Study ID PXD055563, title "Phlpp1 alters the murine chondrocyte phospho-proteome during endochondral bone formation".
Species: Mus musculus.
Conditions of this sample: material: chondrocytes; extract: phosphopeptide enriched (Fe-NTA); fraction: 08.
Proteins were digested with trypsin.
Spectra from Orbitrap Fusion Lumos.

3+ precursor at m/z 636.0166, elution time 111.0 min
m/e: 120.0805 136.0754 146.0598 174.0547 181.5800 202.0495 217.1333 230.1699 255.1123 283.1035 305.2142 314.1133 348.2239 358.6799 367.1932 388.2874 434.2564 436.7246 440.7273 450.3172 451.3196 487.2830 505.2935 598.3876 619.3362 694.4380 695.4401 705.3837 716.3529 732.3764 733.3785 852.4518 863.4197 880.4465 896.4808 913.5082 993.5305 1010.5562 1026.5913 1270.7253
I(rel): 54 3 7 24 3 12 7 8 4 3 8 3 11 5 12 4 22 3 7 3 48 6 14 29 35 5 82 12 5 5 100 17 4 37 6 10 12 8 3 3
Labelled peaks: immonium F (120.0805), intact tag (305.2142), y3++ (348.2239), b1 (434.2564), y1 (451.3196), b2-H2O (487.2830), b2 (505.2935), y2 (598.3876), b3 (619.3362), y3 (695.4401), a4 (705.3837), b4-NH3 (716.3529), b4 (733.3785), a5 (852.4518), b5-NH3 (863.4197), b5 (880.4465), y4-NH3 (896.4808), y4 (913.5082), b6 (993.5305), y5 (1026.5913)
Hits:
1. (+304.21)-EANNFLW(+31.99)PFK(+304.21) | fairly high
Molecular formula: C78[13C]14H134N16[15N]4O23
Theoretical neutral mass: 1905.0282 Da
Bond coverage: 9 of 9
Protein match: Large ribosomal subunit protein uL30 (Rpl7, P14148)
Protein positions: 225-234